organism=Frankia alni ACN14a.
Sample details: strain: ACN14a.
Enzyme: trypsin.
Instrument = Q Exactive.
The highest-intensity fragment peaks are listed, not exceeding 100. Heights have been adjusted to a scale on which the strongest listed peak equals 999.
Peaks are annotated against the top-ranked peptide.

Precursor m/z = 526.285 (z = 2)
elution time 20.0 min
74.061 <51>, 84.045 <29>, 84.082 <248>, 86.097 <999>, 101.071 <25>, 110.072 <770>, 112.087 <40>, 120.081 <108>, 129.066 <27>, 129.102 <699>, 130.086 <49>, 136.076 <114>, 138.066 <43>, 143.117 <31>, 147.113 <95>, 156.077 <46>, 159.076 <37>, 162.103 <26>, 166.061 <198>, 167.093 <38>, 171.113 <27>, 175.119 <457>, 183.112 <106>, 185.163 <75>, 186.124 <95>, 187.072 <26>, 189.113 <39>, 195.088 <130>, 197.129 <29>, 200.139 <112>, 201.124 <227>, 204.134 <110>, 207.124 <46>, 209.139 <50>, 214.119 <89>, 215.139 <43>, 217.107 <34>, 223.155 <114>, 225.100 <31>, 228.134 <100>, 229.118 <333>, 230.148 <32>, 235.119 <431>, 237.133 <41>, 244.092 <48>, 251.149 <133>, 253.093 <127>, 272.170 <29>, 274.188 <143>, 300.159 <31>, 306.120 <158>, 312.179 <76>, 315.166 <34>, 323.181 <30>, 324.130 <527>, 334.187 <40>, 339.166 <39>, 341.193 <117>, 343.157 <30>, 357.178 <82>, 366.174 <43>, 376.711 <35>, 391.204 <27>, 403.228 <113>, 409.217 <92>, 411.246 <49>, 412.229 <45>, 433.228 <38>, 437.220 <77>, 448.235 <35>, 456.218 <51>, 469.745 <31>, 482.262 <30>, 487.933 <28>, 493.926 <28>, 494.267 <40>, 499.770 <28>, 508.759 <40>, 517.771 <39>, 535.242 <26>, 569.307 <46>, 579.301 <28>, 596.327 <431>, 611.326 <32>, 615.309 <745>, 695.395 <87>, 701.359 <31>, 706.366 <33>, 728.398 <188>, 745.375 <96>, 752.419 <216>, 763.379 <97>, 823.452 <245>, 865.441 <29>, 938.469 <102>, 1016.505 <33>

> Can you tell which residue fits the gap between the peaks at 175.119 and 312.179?
For a gap of 137.060, the match is histidine (H), with residue mass 137.059.

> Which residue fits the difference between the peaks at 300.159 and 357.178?
The spacing comes out at 57.019. That corresponds to glycine (G), residue mass 57.021.

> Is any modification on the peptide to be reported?
Modifications to report: none.

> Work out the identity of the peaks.
86.097	imm. L/I
110.072	imm. H
175.119	y1
596.327	y5
229.118	b2
823.452	y8
201.124	a2
752.419	y7
228.134	int. AGV
695.395	y6
357.178	b4
312.179	y2
411.246	y3
244.092	int. DAG
412.229	y8^2
112.087	imm. R-NH3
339.166	b4-H2O
517.771	prec-NH3^2
376.711	y7^2
300.159	b3
469.745	y9^2
579.301	y5-NH3

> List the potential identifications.
LDAGVANVHR
ID confidence: confident